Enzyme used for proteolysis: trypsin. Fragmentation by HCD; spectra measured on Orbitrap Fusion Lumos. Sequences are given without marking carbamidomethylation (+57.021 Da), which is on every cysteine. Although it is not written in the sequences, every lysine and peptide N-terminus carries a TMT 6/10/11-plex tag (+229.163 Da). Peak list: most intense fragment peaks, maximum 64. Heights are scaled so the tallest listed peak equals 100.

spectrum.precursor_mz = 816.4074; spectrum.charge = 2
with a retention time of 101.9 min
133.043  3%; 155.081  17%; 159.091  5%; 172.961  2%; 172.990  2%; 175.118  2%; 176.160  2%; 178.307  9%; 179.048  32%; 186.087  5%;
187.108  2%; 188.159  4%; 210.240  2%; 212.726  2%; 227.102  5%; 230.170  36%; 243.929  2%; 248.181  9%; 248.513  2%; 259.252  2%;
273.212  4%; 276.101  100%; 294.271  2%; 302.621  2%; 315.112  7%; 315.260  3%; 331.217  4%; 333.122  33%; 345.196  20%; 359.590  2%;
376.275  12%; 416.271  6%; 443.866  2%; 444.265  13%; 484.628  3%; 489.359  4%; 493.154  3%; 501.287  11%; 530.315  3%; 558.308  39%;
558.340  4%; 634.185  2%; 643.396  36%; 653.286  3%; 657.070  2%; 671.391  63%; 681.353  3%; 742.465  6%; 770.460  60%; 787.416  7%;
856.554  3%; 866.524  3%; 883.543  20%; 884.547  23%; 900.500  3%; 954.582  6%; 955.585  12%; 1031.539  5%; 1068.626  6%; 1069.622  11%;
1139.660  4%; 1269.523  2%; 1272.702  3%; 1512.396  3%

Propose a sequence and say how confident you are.
DVGGIVLANACGPC 99%

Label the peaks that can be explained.
133.043 imm C(cam), 155.081 int GP, 179.048 y1, 186.087 int AN, 230.170 tag ion, 276.101 y2, 315.112 y3-H2O, 333.122 y3, 345.196 b1, 416.271 a2, 444.265 b2, 493.154 y4, 501.287 b3, 530.315 a4, 558.308 b4, 643.396 a5, 671.391 b5, 742.465 a6, 770.460 b6, 883.543 b7, 954.582 b8, 1068.626 b9, 1139.660 b10

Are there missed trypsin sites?
No, none.